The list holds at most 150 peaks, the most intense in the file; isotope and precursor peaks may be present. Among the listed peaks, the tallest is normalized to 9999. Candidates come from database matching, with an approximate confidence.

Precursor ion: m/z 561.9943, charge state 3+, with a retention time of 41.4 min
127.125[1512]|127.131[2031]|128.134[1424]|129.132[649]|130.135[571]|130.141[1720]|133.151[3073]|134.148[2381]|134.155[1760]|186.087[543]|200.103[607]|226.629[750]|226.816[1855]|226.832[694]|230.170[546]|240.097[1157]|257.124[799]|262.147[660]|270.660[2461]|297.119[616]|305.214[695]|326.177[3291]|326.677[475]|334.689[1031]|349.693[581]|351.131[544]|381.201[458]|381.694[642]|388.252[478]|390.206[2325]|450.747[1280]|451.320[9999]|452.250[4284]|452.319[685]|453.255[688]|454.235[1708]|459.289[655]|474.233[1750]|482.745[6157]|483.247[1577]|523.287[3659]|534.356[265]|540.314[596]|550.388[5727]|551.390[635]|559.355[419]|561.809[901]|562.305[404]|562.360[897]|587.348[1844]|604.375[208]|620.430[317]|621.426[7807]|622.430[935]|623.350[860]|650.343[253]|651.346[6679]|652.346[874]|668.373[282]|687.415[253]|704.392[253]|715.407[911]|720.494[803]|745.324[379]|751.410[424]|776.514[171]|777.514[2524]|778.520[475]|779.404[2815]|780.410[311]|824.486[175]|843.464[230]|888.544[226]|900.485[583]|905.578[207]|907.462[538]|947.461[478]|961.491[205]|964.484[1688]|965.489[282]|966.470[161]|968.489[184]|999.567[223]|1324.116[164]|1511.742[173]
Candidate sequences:
1. (tmtpro)-M(ox)AQQQGVAVK(tmtpro), probability 99%
Precursor error: -1.4 ppm
Intensity explained: 67%
Bond coverage: 9 of 9
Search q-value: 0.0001
Observed mass: 1682.961 Da
Residues the ladder does not order: none
Peak annotations: 127.125 tag reporter, 127.131 tag reporter, 128.134 tag reporter, 129.132 tag reporter, 130.135 tag reporter, 130.141 tag reporter, 133.151 tag reporter, 134.148 tag reporter, 134.155 tag reporter, 186.087 int. QG, 200.103 int. AQ, 257.124 int. QQ, 305.214 cleaved tag, 451.320 y_1, 452.250 b_1, 452.319 y_1 M+1, 453.255 b_1 M+1, 459.289 b_2-CH4SO, 523.287 b_2, 550.388 y_2, 551.390 y_2 M+1, 587.348 b_3-CH4SO, 621.426 y_3, 622.430 y_3 M+1, 623.350 a_3, 651.346 b_3, 652.346 b_3 M+1, 715.407 b_4-CH4SO, 720.494 y_4, 751.410 a_4, 777.514 y_5, 778.520 y_5 M+1, 779.404 b_4, 780.410 b_4 M+1, 843.464 b_5-CH4SO, 888.544 y_6-NH3, 900.485 b_6-CH4SO, 905.578 y_6, 907.462 b_5, 947.461 b_6-NH3, 964.484 b_6, 965.489 b_6 M+1

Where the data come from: enzyme=trypsin. Acquisition instrument: Orbitrap Fusion Lumos.